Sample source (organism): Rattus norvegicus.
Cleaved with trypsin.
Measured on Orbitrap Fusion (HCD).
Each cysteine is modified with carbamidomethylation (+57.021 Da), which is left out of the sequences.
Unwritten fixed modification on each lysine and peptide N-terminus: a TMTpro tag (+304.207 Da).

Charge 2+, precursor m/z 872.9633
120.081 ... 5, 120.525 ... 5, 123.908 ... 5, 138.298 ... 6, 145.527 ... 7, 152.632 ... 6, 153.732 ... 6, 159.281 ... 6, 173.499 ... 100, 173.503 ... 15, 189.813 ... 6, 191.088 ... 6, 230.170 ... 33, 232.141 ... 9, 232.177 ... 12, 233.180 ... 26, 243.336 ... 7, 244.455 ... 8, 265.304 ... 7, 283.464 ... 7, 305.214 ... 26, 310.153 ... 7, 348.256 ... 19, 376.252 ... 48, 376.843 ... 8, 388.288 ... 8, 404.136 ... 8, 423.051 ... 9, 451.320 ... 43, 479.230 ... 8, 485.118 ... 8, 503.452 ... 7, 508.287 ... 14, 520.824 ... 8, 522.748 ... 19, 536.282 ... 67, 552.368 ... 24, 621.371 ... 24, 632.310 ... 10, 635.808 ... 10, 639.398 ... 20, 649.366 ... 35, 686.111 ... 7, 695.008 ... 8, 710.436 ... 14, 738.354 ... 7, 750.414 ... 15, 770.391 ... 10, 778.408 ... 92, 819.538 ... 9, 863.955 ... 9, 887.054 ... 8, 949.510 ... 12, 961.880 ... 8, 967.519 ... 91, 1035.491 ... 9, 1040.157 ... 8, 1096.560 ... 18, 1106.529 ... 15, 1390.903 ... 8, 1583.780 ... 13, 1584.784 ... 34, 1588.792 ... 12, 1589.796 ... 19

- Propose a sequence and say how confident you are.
  ACIEPCASTK (confidence 0.99)

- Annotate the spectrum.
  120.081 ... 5 ?, 120.525 ... 5 ?, 123.908 ... 5 ?, 138.298 ... 6 ?, 145.527 ... 7 ?, 152.632 ... 6 ?, 153.732 ... 6 ?, 159.281 ... 6 ?, 173.499 ... 100 ?, 173.503 ... 15 ?, 189.813 ... 6 ?, 191.088 ... 6 ?, 230.170 ... 33 ?, 232.141 ... 9 ?, 232.177 ... 12 ?, 233.180 ... 26 ?, 243.336 ... 7 ?, 244.455 ... 8 ?, 265.304 ... 7 ?, 283.464 ... 7 ?, 305.214 ... 26 cleaved tag, 310.153 ... 7 ?, 348.256 ... 19 a1, 376.252 ... 48 b1, 376.843 ... 8 ?, 388.288 ... 8 ?, 404.136 ... 8 ?, 423.051 ... 9 ?, 451.320 ... 43 y1, 479.230 ... 8 ?, 485.118 ... 8 ?, 503.452 ... 7 ?, 508.287 ... 14 a2, 520.824 ... 8 ?, 522.748 ... 19 ?, 536.282 ... 67 b2, 552.368 ... 24 y2, 621.371 ... 24 a3, 632.310 ... 10 ?, 635.808 ... 10 ?, 639.398 ... 20 y3, 649.366 ... 35 b3, 686.111 ... 7 ?, 695.008 ... 8 ?, 710.436 ... 14 y4, 738.354 ... 7 ?, 750.414 ... 15 a4, 770.391 ... 10 ?, 778.408 ... 92 b4, 819.538 ... 9 ?, 863.955 ... 9 precursor-18^2, 887.054 ... 8 ?, 949.510 ... 12 y6-18, 961.880 ... 8 ?, 967.519 ... 91 y6, 1035.491 ... 9 b6, 1040.157 ... 8 ?, 1096.560 ... 18 y7, 1106.529 ... 15 b7, 1390.903 ... 8 ?, 1583.780 ... 13 ?, 1584.784 ... 34 ?, 1588.792 ... 12 ?, 1589.796 ... 19 ?

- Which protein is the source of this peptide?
  Protocadherin 17 (Predicted) (Pcdh17, A6HU20), residues 1042 to 1051.